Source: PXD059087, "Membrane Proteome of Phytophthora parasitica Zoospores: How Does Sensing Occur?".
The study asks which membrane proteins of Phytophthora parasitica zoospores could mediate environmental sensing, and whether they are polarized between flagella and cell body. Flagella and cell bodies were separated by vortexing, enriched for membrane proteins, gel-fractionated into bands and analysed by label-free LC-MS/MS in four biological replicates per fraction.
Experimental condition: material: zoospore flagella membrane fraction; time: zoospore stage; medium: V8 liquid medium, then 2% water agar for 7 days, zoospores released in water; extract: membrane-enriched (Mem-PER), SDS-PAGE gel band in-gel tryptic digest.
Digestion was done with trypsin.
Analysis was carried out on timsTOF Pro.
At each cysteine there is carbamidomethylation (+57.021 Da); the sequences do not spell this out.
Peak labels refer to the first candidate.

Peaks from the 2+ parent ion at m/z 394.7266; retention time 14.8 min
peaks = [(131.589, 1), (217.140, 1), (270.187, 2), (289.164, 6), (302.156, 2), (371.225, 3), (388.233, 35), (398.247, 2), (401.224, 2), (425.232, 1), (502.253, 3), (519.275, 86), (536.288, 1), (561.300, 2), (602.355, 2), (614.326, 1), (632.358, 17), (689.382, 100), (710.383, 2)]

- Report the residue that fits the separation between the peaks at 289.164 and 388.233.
  With a residue mass of 99.068, valine (V) matches the gap of 99.069.

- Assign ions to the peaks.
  {"y3": 289.164, "y4": 388.233, "y5": 519.275, "y6": 632.358, "y7": 689.382, "b4": 401.224, "y5-NH3": 502.253, "GIM internal": 302.156}

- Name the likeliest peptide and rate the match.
  VGIMVGGR - 99%

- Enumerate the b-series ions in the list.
  b4.

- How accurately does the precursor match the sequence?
  Error in ppm: +1.5 (calculated m/z 394.7260).

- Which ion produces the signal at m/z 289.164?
  m/z 289.164 is identified as y3, representing the last 3 residues (GGR), charge 1+.